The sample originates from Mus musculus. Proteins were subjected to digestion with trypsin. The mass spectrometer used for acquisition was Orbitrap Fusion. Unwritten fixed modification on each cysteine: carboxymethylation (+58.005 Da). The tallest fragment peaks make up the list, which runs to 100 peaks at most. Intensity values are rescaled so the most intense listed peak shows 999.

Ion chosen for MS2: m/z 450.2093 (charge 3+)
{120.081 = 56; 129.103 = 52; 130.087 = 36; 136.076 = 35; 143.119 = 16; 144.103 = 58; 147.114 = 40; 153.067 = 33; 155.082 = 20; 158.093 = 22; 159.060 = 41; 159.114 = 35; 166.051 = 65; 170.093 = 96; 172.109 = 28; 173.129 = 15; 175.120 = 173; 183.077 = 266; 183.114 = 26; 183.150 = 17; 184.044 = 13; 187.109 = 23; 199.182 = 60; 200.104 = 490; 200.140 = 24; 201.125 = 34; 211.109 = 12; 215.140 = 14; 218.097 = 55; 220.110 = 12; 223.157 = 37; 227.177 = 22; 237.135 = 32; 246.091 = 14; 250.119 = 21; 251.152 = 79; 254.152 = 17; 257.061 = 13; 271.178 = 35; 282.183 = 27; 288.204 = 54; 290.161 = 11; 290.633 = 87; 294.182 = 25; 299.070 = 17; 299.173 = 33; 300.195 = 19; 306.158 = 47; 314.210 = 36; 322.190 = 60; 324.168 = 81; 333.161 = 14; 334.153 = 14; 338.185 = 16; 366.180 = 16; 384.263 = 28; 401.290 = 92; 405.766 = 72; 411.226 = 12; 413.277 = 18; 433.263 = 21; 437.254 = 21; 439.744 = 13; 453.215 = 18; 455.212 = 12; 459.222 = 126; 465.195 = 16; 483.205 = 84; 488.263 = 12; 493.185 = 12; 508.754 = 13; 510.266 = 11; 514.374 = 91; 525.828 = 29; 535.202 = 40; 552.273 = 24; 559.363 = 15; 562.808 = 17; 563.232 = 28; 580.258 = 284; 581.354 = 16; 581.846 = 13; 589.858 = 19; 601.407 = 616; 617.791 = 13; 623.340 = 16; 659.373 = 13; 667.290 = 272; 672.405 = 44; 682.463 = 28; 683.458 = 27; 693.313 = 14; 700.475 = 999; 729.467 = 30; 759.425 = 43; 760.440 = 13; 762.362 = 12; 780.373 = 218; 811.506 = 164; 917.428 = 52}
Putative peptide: NMSVHLSPCFR (almost certain, 99%)
Chemical formula: C57H89N17O17S2
Precursor error: -0.2 ppm
Explained intensity: 28%
Backbone bonds with an ion: 10 of 10
Measured neutral mass: 1347.606 Da
Order not fixed by the main ion series: none
Marked peaks:
120.081: immonium F
158.093: y1-NH3
175.120: y1
218.097: a2
246.091: b2
290.633: y4 2+
306.158: internal-SVH-H2O
322.190: y2
324.168: internal-SVH
333.161: b6-NH3 2+
334.153: y5 2+
338.185: internal-HLS
437.254: internal-SVHL
455.212: internal-MSVH
459.222: y7 2+
465.195: y3-H2O
483.205: y3
508.754: y8 2+
552.273: y9 2+
563.232: y4-NH3
580.258: y4
617.791: y10 2+
667.290: y5
762.362: y6-H2O
780.373: y6
917.428: y7
Probable second peptide in the scan: AQVSLLIR/2 at m/z 450.29, with b2 200.104, y2 288.204, b3 299.173, y3 401.290, y4 514.374, y5 601.407, y6 700.475